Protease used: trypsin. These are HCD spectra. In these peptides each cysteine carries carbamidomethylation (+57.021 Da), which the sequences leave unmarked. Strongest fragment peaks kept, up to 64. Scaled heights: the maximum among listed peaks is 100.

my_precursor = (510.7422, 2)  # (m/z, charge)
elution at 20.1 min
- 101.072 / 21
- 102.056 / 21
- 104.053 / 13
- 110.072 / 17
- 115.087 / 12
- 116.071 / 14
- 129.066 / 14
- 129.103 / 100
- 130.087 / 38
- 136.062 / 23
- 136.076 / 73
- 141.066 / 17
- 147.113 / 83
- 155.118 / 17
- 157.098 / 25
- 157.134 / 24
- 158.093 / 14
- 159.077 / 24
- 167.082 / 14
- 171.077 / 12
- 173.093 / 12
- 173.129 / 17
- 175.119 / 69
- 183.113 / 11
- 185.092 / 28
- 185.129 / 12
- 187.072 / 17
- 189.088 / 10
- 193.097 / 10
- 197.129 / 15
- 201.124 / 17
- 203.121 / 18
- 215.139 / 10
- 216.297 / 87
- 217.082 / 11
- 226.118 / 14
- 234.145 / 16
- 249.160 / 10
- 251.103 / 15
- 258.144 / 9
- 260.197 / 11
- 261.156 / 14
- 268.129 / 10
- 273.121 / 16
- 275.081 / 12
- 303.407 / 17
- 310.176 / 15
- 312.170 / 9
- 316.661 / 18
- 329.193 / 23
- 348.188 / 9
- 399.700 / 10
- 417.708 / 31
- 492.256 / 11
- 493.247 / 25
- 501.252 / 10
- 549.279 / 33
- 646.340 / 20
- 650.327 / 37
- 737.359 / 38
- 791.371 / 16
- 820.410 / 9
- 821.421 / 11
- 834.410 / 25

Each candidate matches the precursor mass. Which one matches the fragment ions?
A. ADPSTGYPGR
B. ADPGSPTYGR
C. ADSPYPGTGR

ADPSTGYPGR, choice A. Matched b and y ion counts: 9 for A, 5 for B and 5 for C.

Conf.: 99%
Peak identities:
ion	m/z
y1+	175.119
y3+	329.193
y4+	492.256
y5+	549.279
y6+	650.327
y7+	737.359
y8+	834.410
y8++	417.708
b2+	187.072
y1-NH3+	158.093
y3-NH3+	312.170
y6-H2O++	316.661
a2+	159.077
Imm-Y	136.076